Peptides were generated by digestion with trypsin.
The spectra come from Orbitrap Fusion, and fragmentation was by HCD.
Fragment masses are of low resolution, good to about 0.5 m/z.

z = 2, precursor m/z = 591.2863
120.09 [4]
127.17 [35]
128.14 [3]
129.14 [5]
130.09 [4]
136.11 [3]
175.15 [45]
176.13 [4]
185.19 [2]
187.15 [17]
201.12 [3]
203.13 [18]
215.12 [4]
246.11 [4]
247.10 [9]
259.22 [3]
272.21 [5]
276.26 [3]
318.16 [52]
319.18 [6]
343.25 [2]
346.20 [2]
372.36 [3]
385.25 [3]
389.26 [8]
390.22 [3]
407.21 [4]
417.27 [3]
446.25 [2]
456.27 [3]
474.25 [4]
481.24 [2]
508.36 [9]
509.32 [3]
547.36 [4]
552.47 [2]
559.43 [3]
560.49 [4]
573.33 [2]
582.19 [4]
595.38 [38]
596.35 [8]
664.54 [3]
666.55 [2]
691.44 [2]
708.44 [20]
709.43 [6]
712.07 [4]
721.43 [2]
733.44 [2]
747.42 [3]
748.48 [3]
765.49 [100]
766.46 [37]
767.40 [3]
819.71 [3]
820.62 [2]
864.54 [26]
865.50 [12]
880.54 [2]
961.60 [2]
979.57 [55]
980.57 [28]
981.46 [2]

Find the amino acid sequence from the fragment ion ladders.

The precursor ion (m/z 591.2863, charge 2+) has a neutral mass of 1180.558 Da.

y series, read from the C-terminus, beginning at water plus a proton (19.018):
y2 276.26: +257.24 = a gap that fits A + W, or E + K/Q, or R + T (order open)
y3 407.21: +130.95 = M
y4 508.36: +101.15 = T
y5 595.38: +87.02 = S
y6 708.44: +113.06 = L/I
y7 765.49: +57.05 = G
y8 864.54: +99.05 = V
y9 979.57: +115.03 = D
Spacing between the final y ion and MH+: 202.00 = a gap that fits A + M, or C + V, or D + S, or T + T (order open)

b series, read from the N-terminus, starting from a proton (1.007):
b2 203.13: +202.12 = a gap that fits A + M, or C + V, or D + S, or T + T (order open)
b3 318.16: +115.03 = D
b4 417.27: +99.11 = V
b5 474.25: +56.98 = G

Together the steps give <202.12>DVGLSTM<257.24>, with each open stretch written as its mass. L = Leu or Ile.

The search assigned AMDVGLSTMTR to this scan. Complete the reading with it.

AM accounts for the 202.12 gap (calc. 202.078).
TR accounts for the 257.24 gap (calc. 257.149).
Calculated mass 1180.558 Da; observed 1180.558 Da.

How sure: 99%
Matched peaks: 175.15 is y1 or a2; 185.19 is b2-H2O; 203.13 is b2; 259.22 is y2-NH3; 276.26 is y2; 318.16 is b3; 389.26 is a4 or y3-H2O; 407.21 is y3; 417.27 is b4; 446.25 is a5; 456.27 is b5-H2O; 474.25 is b5; 508.36 is y4; 509.32 is y4 M+1; 595.38 is y5; 596.35 is y5 M+1; 691.44 is y6-NH3; 708.44 is y6; 709.43 is y6 M+1; 748.48 is y7-NH3; 765.49 is y7; 766.46 is y7 M+1; 864.54 is y8; 865.50 is y8 M+1; 961.60 is y9-H2O; 979.57 is y9; 980.57 is y9 M+1